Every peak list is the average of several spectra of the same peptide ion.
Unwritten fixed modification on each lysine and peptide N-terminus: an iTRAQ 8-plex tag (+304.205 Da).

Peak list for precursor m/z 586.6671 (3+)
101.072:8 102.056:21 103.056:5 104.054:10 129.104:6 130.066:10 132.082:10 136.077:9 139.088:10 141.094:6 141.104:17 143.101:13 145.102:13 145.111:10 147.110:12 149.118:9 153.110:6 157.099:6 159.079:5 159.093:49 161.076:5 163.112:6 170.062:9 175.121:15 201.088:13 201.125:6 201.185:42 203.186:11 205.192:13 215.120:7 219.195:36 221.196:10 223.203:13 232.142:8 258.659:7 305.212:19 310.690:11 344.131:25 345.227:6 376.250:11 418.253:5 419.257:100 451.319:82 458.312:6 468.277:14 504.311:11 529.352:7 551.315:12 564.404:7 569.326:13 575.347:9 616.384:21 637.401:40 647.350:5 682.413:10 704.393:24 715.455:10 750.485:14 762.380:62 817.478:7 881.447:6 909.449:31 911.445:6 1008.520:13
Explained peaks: [(419.257, "b1"), (451.319, "y1"), (762.380, "b4"), (159.093, "imm(W)"), (637.401, "y2"), (909.449, "b5"), (344.131, "PMD internal"), (305.212, "cleaved tag"), (750.485, "y3"), (1008.520, "b6"), (310.690, "y2-NH3++"), (104.054, "imm(M)"), (881.447, "a5"), (647.350, "b3")]
Sequences that fit:
- NPMDFVLWK	99%
Calculated monoisotopic mass: 1756.9796 Da
Explained intensity: 46%
Bond coverage: 7 of 8
Protein match: Cysteine--tRNA ligase (cysS, P21888)
Taxon: Escherichia coli

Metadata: Sample organism: Escherichia coli. Tandem mass spectra were obtained by HCD.